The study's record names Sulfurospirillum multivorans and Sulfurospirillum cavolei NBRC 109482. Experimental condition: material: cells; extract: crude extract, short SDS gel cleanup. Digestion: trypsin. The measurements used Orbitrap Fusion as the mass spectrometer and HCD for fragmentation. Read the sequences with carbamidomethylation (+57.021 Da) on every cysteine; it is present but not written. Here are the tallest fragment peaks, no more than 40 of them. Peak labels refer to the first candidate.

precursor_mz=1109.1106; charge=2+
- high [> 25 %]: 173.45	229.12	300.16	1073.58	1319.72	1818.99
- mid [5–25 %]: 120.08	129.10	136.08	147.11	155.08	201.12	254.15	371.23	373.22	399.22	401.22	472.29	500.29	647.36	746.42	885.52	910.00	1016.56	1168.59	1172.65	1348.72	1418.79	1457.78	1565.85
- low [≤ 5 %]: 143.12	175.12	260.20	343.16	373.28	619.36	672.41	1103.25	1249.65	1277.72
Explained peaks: y1 +K (147.11) | y2 +L (260.20) | y3 +I (373.28) | y6 +NNA (672.41) | y8 +NV (885.52) | y9 +M (1016.56) | y10 +G (1073.58) | y11 +V (1172.65) | y12 +F (1319.72) | y13 +V (1418.79) | y14 +F (1565.85) | y17 +PGV (1818.99) | y17^2 (910.00) | b2 +DI (229.12) | b3 +A (300.16) | b4 +V (399.22) | y1-H2O (129.10) | a2 (201.12) | a4 (371.23) | internal PG (155.08) | internal VPG (254.15) | internal PGVF (401.22) | internal PGVFV (500.29) | internal PGVFVF (647.36) | imm F (120.08)
Potential peptides:
#1 DIAVPGVFVFVGMNVNNAILK, probability 0.99
Modified residues: none
Chemical formula: C103H165N25O27S
Error: +1.8 ppm
Intensity explained: 77%
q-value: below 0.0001
From protein: Thioredoxin reductase (trxB, A0AA86DYC2)
Residues: 227-247
Measured neutral mass: 2216.207 Da